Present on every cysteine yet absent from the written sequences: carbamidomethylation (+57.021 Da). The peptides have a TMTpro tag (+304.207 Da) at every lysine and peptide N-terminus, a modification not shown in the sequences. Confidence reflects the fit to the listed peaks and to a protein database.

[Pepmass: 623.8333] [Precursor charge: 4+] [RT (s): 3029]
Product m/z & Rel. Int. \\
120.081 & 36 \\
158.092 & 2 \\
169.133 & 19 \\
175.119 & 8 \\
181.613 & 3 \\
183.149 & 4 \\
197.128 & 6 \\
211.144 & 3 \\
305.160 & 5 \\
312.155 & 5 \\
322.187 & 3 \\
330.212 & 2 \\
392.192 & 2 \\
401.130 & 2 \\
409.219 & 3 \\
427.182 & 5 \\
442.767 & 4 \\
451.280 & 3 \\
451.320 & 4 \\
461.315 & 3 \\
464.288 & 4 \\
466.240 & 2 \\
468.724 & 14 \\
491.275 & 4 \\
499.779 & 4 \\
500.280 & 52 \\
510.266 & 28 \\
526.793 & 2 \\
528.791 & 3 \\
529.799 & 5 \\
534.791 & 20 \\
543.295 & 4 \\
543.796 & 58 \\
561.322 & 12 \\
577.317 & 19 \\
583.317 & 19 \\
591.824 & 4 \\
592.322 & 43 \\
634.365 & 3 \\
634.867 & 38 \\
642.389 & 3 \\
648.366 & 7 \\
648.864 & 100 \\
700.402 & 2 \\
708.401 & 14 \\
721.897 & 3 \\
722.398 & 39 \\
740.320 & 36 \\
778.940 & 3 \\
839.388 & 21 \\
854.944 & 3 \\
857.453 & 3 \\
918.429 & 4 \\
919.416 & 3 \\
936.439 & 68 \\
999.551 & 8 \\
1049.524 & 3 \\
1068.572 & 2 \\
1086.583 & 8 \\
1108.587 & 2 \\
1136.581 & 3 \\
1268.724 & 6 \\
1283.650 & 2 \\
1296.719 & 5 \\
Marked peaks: 175.119 [y1]; 322.187 [y2]; 409.219 [y3]; 510.266 [y4]; 740.320 [y6]; 839.388 [y7]; 936.439 [y8]; 468.724 [y8++]; 1049.524 [y9]; 461.315 [b1]; 330.212 [b3++]; 442.767 [b5++]; 999.551 [b6]; 500.280 [b6++]; 1086.583 [b7]; 543.796 [b7++]; 592.322 [b8++]; 1296.719 [b9]; 648.864 [b9++]; 722.398 [b10++]; 778.940 [b11++]; 158.092 [y1-NH3]; 305.160 [y2-NH3]; 392.192 [y3-NH3]; 918.429 [y8-H2O]; 919.416 [y8-NH3]; 642.389 [b3-NH3]; 491.275 [b6-H2O++]; 1068.572 [b7-H2O]; 534.791 [b7-H2O++]; 583.317 [b8-H2O++]; 1268.724 [a9]; 169.133 [internal PV-CO]; 183.149 [internal PI-CO]; 197.128 [internal PV]; 211.144 [internal PI]; 312.155 [internal PVD]; 427.182 [internal PVDD]; 120.081 [immonium F]
Peptide call: RPTPQDSPIFLPVDDTSFR
Est. probability: 0.99
Modified residues: only the fixed ones
Calculated monoisotopic mass: 2491.3032 Da
Precursor mass error: +0.4 ppm
Intensity explained: 81%
Bonds covered: 15 of 18
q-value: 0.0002
Protein match: Fatty acid synthase (FASN, P49327)
Observed mass: 2491.304 Da
Residues whose order the peaks leave open: P2-T3, P4-Q5

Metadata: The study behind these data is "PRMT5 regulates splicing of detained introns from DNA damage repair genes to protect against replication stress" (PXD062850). The sample originates from Homo sapiens. Sample conditions: material: Merkel cell carcinoma cells. Digestion of the proteins employed trypsin. Instrument: Orbitrap Eclipse; fragmentation: HCD.